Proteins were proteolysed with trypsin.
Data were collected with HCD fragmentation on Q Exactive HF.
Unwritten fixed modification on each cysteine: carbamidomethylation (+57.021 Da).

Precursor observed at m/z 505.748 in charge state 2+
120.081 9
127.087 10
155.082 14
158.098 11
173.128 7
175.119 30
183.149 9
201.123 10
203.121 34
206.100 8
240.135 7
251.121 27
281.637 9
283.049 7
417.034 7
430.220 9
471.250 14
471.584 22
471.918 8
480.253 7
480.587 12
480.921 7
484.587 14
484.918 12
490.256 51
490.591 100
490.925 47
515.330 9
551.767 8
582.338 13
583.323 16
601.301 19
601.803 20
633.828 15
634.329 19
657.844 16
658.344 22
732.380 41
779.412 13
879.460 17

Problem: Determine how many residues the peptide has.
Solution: 9 residues in total.

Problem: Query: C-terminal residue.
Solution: Arginine, R.

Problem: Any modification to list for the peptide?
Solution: None to report.

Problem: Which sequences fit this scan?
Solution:
1. MFGCLVAGR (near certain)

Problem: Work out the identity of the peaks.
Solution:
175.119,y1
515.330,y5
732.380,y7
879.460,y8
658.344,y6-NH3
251.121,a2
120.081,imm. F

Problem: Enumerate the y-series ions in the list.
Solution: y1, y5, y7 and y8.

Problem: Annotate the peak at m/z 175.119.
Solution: The ion observed at m/z 175.119 is y1. It represents the last residue (R), charge 1+.

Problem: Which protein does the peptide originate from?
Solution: Protein Hikeshi (HIKESHI, Q56JY0), residues 1 to 9.